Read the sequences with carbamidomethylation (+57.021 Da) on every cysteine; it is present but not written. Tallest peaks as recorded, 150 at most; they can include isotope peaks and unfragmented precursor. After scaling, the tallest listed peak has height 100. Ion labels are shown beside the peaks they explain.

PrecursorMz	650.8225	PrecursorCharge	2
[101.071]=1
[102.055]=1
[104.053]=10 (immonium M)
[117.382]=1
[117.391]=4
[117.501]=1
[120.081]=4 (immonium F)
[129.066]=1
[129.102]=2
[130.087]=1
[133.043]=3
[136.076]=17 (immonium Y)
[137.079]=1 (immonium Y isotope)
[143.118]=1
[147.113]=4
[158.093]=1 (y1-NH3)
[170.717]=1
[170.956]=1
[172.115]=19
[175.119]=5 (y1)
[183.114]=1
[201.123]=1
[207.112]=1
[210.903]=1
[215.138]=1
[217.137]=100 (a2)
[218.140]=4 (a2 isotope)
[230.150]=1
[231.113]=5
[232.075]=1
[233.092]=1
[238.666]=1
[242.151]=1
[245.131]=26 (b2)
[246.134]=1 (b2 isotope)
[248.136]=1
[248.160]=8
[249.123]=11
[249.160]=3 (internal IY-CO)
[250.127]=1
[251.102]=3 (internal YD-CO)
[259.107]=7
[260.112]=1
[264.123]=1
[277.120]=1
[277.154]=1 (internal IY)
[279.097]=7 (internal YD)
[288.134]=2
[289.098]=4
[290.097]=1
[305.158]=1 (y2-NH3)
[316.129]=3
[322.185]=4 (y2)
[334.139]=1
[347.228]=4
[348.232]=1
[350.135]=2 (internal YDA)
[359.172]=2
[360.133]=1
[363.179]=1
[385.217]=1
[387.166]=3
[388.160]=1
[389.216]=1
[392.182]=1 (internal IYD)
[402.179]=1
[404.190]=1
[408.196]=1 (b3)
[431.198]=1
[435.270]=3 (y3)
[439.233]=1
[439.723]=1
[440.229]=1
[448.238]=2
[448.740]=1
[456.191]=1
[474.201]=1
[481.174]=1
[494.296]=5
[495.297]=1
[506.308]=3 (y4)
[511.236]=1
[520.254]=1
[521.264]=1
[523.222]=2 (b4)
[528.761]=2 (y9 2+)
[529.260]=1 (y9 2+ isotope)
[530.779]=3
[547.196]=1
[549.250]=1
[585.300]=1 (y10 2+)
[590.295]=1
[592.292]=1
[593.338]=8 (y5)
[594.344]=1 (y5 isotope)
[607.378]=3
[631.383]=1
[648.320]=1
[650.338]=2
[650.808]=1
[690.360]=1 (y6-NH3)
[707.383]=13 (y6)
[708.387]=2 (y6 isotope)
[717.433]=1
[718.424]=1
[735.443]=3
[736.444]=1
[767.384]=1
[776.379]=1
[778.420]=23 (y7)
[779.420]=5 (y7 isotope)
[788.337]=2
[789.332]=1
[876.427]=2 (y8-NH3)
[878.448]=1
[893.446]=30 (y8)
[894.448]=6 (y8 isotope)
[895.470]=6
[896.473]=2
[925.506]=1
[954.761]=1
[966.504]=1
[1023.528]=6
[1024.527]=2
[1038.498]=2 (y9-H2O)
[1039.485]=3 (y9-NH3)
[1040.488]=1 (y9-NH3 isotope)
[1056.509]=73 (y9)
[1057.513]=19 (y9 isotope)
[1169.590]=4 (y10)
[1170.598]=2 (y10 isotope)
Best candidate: MIYDANSALFR
Estimated probability: 99%
Chemical formula: C58H89N15O17S | Explained intensity: 70% | Backbone bonds with an ion: 10 of 10 | Order not shown by the fragments: none

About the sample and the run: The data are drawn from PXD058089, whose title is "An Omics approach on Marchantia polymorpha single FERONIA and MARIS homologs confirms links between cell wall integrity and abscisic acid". This sample is of Marchantia polymorpha origin. The sample: run type: fraction series; material: thallus with rhizoids; pooled conditions: Tak-1, Tak-2, Mpfer-1, Mpmri-1; extract: strong cation exchange fractionation; fraction: SCX fraction 7. Digestion was done with trypsin. Recorded with HCD fragmentation (instrument: Q Exactive Plus).